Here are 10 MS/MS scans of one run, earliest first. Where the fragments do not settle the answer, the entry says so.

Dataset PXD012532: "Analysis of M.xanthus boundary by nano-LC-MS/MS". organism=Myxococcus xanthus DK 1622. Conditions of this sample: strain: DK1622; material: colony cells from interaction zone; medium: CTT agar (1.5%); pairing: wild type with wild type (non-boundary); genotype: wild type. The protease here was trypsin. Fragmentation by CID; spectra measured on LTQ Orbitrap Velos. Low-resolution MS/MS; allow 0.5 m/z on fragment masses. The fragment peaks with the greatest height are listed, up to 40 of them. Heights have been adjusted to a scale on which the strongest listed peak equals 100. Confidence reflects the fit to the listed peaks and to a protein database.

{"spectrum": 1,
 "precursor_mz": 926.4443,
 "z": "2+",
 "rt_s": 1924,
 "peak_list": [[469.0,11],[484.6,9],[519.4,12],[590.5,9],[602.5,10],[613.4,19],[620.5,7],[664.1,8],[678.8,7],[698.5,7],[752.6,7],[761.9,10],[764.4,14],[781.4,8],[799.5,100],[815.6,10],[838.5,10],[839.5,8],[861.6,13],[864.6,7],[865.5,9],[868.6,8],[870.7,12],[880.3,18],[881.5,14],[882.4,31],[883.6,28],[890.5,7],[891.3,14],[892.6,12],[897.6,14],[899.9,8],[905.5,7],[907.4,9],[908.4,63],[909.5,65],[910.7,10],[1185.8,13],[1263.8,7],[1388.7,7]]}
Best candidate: none found

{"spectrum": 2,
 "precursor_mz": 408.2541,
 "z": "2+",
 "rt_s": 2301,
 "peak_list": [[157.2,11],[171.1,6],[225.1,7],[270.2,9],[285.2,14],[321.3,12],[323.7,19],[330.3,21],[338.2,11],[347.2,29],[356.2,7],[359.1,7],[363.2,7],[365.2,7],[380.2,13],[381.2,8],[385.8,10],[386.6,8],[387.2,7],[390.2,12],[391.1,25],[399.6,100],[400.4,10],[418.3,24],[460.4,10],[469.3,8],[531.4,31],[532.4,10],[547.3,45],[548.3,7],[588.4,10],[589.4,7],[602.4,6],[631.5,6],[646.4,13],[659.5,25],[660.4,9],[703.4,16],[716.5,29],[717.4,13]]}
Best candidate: VGQAITVK
ID confidence: probable, 85%
Alternative assignments: -
Mass error: +2.9 ppm; Source protein: Alpha-2-macroglobulin (MXAN_2417, Q1D9N6); Position in protein: 1014-1021; Organism: Myxococcus xanthus
Fragment matches: 347.2 y(3) | 460.4 y(4) | 531.4 y(5) | 659.5 y(6) | 716.5 y(7) | 157.2 b(2) | 285.2 b(3) | 356.2 b(4) | 469.3 b(5) | 338.2 b(4)-H2O | 330.3 y(6)^2 or y(3)-NH3 | 399.6 prec-H2O^2 | 532.4 y(5) M+1 | 660.4 y(6) M+1 | 717.4 y(7) M+1

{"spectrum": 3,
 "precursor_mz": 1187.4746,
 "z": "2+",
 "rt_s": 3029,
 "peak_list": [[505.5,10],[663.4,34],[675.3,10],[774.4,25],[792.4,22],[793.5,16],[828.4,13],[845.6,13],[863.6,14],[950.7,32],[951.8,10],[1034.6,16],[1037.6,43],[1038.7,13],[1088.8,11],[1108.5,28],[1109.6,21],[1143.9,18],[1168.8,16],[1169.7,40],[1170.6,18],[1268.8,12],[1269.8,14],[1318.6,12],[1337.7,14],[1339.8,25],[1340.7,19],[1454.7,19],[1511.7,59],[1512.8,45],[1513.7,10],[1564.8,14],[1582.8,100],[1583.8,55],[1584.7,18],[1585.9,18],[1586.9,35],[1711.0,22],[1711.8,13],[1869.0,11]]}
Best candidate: none found

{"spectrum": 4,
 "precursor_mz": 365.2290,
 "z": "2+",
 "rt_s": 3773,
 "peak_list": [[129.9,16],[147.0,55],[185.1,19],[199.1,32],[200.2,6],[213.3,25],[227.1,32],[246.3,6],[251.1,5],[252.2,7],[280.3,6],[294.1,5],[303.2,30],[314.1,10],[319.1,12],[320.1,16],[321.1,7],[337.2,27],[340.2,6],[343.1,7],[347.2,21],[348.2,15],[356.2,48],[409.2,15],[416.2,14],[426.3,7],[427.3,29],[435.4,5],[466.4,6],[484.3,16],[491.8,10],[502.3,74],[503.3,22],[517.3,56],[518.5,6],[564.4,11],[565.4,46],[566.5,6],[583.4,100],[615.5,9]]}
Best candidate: unidentified

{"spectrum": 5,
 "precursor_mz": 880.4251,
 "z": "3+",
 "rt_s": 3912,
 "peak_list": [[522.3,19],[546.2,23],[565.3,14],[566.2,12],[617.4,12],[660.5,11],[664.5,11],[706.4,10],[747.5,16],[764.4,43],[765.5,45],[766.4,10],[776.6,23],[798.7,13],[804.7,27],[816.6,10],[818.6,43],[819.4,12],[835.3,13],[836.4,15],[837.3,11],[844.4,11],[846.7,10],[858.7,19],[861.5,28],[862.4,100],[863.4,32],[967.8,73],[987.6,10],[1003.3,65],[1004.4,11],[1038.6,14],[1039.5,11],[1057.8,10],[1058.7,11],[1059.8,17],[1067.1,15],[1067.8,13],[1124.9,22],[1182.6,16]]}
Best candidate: unassigned

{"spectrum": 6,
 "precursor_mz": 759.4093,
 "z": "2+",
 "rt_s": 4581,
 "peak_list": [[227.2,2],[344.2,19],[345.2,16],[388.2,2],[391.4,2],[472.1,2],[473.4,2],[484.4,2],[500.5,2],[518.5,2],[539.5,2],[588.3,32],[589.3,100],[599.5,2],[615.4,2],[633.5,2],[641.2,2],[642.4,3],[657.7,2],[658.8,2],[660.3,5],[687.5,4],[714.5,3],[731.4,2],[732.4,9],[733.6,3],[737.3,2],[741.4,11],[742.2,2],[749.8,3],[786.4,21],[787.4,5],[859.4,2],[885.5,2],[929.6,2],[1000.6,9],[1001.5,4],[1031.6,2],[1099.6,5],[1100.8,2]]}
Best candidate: FTGLVDVPLTDQGR
ID confidence: likely, 65%
Alternative assignments: -
Fragment matches: 786.4 y(7) | 1000.6 y(9) | 1099.6 y(10) | 633.5 b(6) | 732.4 b(7) | 615.4 b(6)-H2O | 714.5 b(7)-H2O | 391.4 a(4) | 733.6 b(7) M+1 | 787.4 y(7) M+1 | 1001.5 y(9) M+1

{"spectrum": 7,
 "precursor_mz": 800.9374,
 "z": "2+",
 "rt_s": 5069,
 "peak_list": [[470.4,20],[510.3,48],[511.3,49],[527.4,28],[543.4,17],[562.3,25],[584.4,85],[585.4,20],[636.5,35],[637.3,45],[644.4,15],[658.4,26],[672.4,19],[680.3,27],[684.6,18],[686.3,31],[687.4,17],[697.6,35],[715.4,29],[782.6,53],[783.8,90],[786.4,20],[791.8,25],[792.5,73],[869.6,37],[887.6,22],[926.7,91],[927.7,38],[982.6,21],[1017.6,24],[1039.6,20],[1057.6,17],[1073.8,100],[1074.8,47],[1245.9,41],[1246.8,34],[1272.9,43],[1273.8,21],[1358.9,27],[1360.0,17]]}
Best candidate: unknown

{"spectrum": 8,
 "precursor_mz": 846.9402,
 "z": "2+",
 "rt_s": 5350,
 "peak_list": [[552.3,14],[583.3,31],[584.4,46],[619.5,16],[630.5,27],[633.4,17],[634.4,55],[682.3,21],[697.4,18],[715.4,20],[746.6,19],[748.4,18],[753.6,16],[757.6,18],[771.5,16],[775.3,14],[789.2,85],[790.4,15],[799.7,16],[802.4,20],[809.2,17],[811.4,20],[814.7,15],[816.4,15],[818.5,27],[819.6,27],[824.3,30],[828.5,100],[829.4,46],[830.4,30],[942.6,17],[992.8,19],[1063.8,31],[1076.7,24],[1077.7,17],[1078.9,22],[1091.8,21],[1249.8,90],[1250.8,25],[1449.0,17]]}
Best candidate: none found

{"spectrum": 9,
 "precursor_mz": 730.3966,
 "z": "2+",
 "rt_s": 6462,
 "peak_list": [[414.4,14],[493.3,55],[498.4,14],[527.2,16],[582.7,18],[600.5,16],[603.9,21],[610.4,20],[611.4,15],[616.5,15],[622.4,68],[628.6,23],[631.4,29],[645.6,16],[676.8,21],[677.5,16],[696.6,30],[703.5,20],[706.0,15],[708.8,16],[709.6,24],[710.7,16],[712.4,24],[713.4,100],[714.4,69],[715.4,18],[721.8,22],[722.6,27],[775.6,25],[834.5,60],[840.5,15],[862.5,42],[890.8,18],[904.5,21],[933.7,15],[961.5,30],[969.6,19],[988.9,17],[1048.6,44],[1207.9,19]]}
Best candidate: none found

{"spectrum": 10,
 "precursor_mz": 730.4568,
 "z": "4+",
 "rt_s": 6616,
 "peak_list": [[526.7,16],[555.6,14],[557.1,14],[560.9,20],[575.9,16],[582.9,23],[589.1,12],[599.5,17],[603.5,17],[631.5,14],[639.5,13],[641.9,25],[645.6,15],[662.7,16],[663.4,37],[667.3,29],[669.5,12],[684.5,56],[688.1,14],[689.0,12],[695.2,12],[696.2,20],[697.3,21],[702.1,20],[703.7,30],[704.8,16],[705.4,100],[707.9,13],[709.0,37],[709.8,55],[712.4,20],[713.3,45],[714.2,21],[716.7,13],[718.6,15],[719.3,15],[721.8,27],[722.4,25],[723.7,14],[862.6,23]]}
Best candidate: unassigned